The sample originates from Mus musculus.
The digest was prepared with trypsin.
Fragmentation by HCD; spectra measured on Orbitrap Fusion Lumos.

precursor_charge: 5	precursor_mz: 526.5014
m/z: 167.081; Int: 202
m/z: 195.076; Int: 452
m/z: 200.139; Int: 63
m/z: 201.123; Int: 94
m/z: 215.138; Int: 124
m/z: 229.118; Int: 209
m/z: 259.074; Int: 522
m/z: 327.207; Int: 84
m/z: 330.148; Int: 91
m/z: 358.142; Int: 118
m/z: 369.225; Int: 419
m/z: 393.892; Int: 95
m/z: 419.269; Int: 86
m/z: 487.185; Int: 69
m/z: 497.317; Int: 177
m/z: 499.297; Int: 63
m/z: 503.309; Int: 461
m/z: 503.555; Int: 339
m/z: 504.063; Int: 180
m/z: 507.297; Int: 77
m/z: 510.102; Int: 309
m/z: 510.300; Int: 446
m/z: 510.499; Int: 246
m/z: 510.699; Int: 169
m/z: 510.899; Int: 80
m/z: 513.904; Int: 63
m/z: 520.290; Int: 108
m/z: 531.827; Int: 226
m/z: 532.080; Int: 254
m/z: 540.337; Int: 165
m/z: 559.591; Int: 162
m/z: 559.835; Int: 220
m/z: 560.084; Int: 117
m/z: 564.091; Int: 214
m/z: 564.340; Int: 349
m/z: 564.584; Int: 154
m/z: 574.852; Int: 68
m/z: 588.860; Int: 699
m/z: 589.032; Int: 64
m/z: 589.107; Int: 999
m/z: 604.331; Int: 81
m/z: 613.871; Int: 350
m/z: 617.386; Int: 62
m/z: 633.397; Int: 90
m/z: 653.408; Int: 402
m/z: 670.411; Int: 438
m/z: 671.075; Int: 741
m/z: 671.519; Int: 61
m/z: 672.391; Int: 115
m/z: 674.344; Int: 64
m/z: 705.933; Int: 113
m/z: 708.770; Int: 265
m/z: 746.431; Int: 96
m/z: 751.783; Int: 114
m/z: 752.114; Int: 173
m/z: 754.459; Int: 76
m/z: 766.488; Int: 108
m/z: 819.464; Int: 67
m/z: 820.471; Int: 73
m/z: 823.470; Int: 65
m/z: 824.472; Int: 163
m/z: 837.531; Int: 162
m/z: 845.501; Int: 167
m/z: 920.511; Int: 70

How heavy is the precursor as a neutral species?
Result 2627.471 Da; calc: (m/z − 1.00728) × 5.

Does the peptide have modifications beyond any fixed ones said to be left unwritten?
Yes. Modification(s): oxidation on M2 and a diglycine remnant of ubiquitin on K14.

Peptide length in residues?
22 residues.

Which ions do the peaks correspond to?
ion	m/z
b2-H2O+	259.074
y6++	327.207
b3-H2O+	358.142
y3+	369.225
y8++	419.269
b4-H2O+	487.185
y4+	497.317
y13+++	503.309
y9-NH3++	531.827
y9++	540.337
y10++	613.871
y6+	653.408
y11++	670.411
y17+++	671.075
int PLRHPA	672.391
y12++	705.933
y18+++	708.770
y19+++	751.783
y19+++ M+1	752.114
y13++	754.459
y7+	766.488
y8+	837.531

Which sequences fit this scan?
EM(+15.99)VELPLRHPALFK(+114.04)AIGVKPPR
Confidence: 99%
Other contenders: none found

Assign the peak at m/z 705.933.
The peak at m/z 705.933 is y12++: the last 12 residues (ALFKAIGVKPPR), charge 2+.

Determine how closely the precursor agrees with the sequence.
Taking 526.5020 as the calculated m/z, the error equals -1.1 ppm.

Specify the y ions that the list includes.
y3, y4, y6, y7, y8, y9, y10, y11, y12, y13, y17, y18 and y19.

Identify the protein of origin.
Transitional endoplasmic reticulum ATPase (Vcp, Q01853), residues 218 to 239.